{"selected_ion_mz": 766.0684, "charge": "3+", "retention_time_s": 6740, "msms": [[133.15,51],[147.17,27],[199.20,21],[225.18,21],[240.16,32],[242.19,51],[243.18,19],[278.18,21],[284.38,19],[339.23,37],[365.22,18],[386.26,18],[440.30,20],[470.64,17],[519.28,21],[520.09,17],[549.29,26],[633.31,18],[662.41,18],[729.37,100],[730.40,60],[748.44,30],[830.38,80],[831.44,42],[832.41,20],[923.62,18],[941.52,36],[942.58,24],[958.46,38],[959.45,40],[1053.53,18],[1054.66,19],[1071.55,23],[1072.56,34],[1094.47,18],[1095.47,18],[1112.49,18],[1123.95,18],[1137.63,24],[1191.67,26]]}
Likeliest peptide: GSLQYEFASEILQTPIQLMK, low, 50% or GSLQYEFASEILQTPLQLMK, low, 50%
Mass alone cannot separate the I and L versions.
Peaks accounted for for the leading candidate: 147.17 = y_1 | 240.16 = b_3-18 | 278.18 = y_2 | 365.22 = y_6(2+) | 386.26 = b_4 | 519.28 = y_4 | 549.29 = b_5 | 729.37 = y_6 | 730.40 = y_6 13C | 830.38 = y_7 | 831.44 = y_7 13C | 941.52 = y_8-17 | 942.58 = y_8-17 13C | 958.46 = y_8 | 1053.53 = y_9-18 | 1054.66 = y_9-17 | 1071.55 = y_9 | 1094.47 = b_10-18 | 1112.49 = b_10

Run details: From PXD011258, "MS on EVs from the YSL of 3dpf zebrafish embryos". Species: Danio rerio. Recorded for this sample: material: extracellular vesicles. Proteins were subjected to digestion with trypsin. Acquisition: HCD on LTQ Orbitrap. Fragment tolerance: 0.5 m/z.